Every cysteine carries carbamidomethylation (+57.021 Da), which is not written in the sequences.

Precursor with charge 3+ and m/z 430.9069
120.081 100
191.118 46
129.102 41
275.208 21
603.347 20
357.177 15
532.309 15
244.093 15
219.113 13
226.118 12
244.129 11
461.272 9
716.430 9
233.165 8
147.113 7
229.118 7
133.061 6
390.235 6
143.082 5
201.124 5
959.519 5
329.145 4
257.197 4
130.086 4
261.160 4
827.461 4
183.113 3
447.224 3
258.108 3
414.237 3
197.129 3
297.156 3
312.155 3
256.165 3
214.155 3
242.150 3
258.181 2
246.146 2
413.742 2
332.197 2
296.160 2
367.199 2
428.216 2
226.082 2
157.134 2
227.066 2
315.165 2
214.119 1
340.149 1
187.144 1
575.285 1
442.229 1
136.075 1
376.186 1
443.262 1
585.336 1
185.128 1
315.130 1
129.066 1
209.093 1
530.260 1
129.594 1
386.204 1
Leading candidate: AFLDQLAAADKK (0.99)
PTMs: none
Formula: C58H95N15O18
Calculated monoisotopic mass: 1289.6980 Da
Backbone bonds with an ion: 10 of 11
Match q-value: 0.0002
Protein: Chaperone protein HtpG (htpG, P61188)
Protein positions: 101-112
Protein's organism: Treponema denticola
Fragment ions: 120.08 -> immonium F, 191.12 -> a2, 129.10 -> y1-H2O, 275.21 -> y2, 603.35 -> y6, 357.18 -> internal LDQ, 532.31 -> y5, 244.09 -> internal DQ, 219.11 -> b2, 244.13 -> internal DK, 461.27 -> y4, 716.43 -> y7, 233.17 -> internal FL-CO, 147.11 -> y1, 229.12 -> internal LD, 390.24 -> y3, 143.08 -> internal AA, 201.12 -> internal LD-CO, 959.52 -> y9, 329.15 -> internal AAAD, 257.20 -> y2-H2O, 130.09 -> y1-NH3, 261.16 -> internal FL, 827.46 -> y8-NH3, 447.22 -> b4, 258.11 -> internal AAD, 414.24 -> y8-NH3++, 256.17 -> internal LAA, 214.16 -> internal QL-CO, 242.15 -> internal QL, 258.18 -> y2-NH3, 413.74 -> y8-H2O++, 332.20 -> b3, 428.22 -> internal DQLA, 157.13 -> internal LA-CO, 315.17 -> internal ADK, 214.12 -> internal AAA, 575.29 -> b5, 376.19 -> internal FLD, 443.26 -> y4-H2O, 585.34 -> y6-H2O, 185.13 -> internal LA, 129.59 -> y2-NH3++, 386.20 -> internal AADK

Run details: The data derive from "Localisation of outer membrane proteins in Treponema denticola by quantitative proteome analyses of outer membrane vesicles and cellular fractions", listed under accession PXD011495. Species sampled: Treponema denticola ATCC 35405. Conditions of this sample: strain: ATCC 35405. Enzyme used for proteolysis: trypsin. Spectra from Q Exactive.